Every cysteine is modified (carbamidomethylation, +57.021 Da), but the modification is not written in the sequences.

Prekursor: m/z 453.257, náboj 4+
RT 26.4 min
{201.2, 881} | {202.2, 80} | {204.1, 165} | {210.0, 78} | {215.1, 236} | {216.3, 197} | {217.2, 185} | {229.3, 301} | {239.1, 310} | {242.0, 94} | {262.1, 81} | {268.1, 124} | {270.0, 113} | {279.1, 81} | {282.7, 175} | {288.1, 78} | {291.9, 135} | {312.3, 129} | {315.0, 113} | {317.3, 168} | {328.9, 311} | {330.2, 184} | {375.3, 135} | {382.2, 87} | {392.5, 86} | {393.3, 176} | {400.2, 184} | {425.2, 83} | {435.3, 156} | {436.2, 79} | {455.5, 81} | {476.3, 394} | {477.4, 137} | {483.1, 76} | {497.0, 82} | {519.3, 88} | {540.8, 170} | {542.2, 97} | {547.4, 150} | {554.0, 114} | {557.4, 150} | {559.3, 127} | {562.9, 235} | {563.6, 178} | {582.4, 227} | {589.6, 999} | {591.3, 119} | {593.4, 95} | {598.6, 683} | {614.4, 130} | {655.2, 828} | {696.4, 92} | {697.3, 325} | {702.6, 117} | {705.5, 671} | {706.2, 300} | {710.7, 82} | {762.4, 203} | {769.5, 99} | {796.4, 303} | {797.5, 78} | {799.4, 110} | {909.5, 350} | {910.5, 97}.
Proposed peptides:
- ATDLTLASKLVDQHLGK | 99%
PTMs: none
Formula: C79H136N22O26
Calculated mass: 1808.9996 Da
Intensity explained: 35%
Backbone bonds with an ion: 12 of 16
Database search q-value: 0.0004
Order taken from the database: A1-D3, Q13-H14, G16-K17
Fragment matches:
{201.2, 881} [none] | {202.2, 80} [none] | {204.1, 165} [y2] | {210.0, 78} [none] | {215.1, 236} [none] | {216.3, 197} [none] | {217.2, 185} [none] | {229.3, 301} [none] | {239.1, 310} [none] | {242.0, 94} [none] | {262.1, 81} [none] | {268.1, 124} [none] | {270.0, 113} [b3-H2O] | {279.1, 81} [none] | {282.7, 175} [none] | {288.1, 78} [b3] | {291.9, 135} [none] | {312.3, 129} [none] | {315.0, 113} [none] | {317.3, 168} [y3] | {328.9, 311} [none] | {330.2, 184} [none] | {375.3, 135} [none] | {382.2, 87} [none] | {392.5, 86} [none] | {393.3, 176} [none] | {400.2, 184} [none] | {425.2, 83} [none] | {435.3, 156} [none] | {436.2, 79} [none] | {455.5, 81} [y8²⁺] | {476.3, 394} [none] | {477.4, 137} [none] | {483.1, 76} [none] | {497.0, 82} [none] | {519.3, 88} [y9²⁺] | {540.8, 170} [none] | {542.2, 97} [none] | {547.4, 150} [none] | {554.0, 114} [none] | {557.4, 150} [b11²⁺] | {559.3, 127} [none] | {562.9, 235} [y10²⁺] | {563.6, 178} [none] | {582.4, 227} [y5] | {589.6, 999} [none] | {591.3, 119} [none] | {593.4, 95} [none] | {598.6, 683} [y11²⁺] | {614.4, 130} [none] | {655.2, 828} [y12²⁺] | {696.4, 92} [none] | {697.3, 325} [y6] | {702.6, 117} [none] | {705.5, 671} [y13²⁺] | {706.2, 300} [none] | {710.7, 82} [none] | {762.4, 203} [none] | {769.5, 99} [none] | {796.4, 303} [y7] | {797.5, 78} [y7 isotope] | {799.4, 110} [none] | {909.5, 350} [y8] | {910.5, 97} [y8 isotope].

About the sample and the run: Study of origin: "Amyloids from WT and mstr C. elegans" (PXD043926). Organism(s): Caenorhabditis elegans. The digest was prepared with trypsin. Acquisition: HCD on Orbitrap Fusion Lumos. Fragment masses are of low resolution, good to about 0.5 m/z.